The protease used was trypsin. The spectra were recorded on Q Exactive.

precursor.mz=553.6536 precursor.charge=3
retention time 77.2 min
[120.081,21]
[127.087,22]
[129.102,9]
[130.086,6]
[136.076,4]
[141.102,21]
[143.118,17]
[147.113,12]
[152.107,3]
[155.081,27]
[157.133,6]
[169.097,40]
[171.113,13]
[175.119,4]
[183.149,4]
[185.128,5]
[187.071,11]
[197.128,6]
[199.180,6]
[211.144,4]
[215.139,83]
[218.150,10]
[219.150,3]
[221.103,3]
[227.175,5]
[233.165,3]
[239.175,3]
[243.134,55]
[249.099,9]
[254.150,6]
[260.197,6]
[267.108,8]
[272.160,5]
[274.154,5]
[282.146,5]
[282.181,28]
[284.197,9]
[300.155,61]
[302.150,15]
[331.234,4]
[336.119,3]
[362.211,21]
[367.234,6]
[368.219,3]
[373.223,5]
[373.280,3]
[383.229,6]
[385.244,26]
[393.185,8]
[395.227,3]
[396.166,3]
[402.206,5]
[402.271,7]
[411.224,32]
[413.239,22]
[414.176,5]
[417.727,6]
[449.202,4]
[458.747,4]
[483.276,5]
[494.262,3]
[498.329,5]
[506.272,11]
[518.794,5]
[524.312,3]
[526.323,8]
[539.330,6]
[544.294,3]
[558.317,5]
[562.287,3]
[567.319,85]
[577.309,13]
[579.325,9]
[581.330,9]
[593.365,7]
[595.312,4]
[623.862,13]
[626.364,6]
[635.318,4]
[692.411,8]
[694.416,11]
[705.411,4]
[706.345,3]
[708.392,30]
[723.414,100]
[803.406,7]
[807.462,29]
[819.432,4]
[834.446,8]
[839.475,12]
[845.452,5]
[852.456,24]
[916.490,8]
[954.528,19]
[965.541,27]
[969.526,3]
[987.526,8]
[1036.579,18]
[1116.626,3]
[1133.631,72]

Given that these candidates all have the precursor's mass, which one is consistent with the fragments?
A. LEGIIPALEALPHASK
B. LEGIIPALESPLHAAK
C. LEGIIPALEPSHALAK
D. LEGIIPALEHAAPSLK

(C)
b and y ions matched: 16 for A, 18 for B, 21 for C and 17 for D.

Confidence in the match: very high, 99%
What each peak is: y7 (723.41); y11++ (567.32); a2 (215.14); y11 (1133.63); b3 (300.16); b2 (243.13); int(PA) (169.10); int(PALE) (411.22); int(IPA) (282.18); y9 (965.54); y4-NH3 (385.24); y8 (852.46); b4 (413.24); int(PA-CO) (141.10); y7++ (362.21); y10 (1036.58); int(GI-CO) (143.12); int(PSHALA) (577.31); y12++ (623.86); int(GI) (171.11); y1 (147.11); int(PSHAL) (506.27); int(EG) (187.07); b7 (694.42); y2 (218.15); y1-H2O (129.10); int(GII) (284.20); b5 (526.32); int(PSHA) (393.19); y8-H2O (834.45); y4 (402.27); y5 (539.33); y1-NH3 (130.09); y6 (626.36); int(II-CO) (199.18); y8-H2O++ (417.73); int(AL-CO) (157.13); y10++ (518.79); a5 (498.33); int(AL) (185.13); int(II) (227.18); y11-H2O++ (558.32); a3 (272.16); b3-H2O (282.15); y9++ (483.28); int(IP-CO) (183.15); int(IP) (211.14); y3 (331.23); int(PALEPS) (595.31); b4-H2O (395.23)